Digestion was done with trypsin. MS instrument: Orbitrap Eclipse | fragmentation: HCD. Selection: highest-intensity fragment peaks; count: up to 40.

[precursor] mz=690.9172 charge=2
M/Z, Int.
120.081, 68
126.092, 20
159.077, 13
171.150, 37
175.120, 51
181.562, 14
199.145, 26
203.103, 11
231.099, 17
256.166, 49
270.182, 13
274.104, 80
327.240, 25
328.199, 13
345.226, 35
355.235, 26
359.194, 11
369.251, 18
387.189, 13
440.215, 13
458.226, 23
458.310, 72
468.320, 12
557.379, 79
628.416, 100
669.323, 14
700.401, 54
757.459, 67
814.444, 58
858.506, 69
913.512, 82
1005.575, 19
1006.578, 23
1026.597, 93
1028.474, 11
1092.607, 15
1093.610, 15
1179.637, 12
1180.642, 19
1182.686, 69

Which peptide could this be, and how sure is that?
VVGVIVNPVSIER
Assignment confidence: very strong
Other contenders: none in contention

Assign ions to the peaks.
175.120 = y(1)+, 700.401 = y(6)+, 814.444 = y(7)+, 913.512 = y(8)+, 1026.597 = y(9)+, 1182.686 = y(11)+, 199.145 = b(2)+, 256.166 = b(3)+, 355.235 = b(4)+, 468.320 = b(5)+, 171.150 = a(2)+, 327.240 = a(4)+, 270.182 = int GVI, 369.251 = int VGVI

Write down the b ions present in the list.
b2, b3, b4 and b5.

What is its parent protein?
Transmembrane 9 superfamily member 2 (TMN2, Q04562), residues 243 to 255.